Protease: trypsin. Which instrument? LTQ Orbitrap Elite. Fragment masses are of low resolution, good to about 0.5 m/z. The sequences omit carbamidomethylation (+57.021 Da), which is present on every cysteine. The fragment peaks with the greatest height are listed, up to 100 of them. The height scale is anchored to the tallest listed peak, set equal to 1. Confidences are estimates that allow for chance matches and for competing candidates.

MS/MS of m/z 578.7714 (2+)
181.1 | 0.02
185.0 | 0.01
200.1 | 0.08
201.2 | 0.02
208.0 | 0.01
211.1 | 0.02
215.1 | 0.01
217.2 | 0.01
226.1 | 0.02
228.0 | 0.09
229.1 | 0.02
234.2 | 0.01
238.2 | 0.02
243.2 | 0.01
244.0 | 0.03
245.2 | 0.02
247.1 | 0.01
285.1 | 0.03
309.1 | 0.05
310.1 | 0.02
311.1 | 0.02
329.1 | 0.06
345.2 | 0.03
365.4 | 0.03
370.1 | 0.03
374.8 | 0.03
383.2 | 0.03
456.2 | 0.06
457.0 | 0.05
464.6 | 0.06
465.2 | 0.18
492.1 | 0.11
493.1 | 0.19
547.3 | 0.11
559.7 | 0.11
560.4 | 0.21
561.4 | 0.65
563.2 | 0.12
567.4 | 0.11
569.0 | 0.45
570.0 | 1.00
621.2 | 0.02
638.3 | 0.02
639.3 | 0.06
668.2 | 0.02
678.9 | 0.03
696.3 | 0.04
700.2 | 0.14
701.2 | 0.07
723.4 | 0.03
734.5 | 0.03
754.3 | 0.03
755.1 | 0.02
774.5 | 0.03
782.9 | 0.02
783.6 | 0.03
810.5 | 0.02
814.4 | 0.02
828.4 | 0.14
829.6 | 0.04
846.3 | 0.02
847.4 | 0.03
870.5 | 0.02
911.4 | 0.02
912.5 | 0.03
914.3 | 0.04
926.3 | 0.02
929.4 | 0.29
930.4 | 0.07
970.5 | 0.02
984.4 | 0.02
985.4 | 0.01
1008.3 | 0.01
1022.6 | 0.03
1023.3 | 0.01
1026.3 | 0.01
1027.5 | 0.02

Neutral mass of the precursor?
Result 1155.528 Da; calc: (m/z − 1.00728) × 2.

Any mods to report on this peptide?
Yes (oxidation on M7 and a heavy SILAC label on R9).

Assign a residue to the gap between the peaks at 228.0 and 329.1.
The gap comes to 101.1. The residue that fits is threonine (T), residue mass 101.0.

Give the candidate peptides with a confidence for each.
NLTQDEM(ox)QR(+6)
ID confidence: 0.99

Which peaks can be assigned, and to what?
570.0 = p-18^2+; 929.4 = y7; 465.2 = y7^2+; 828.4 = y6; 700.2 = y5; 228.0 = b2; 200.1 = a2; 930.4 = y7 M+1; 701.2 = b6; 456.2 = y3; 329.1 = b3; 309.1 = y2; 829.6 = y6 M+1; 181.1 = y1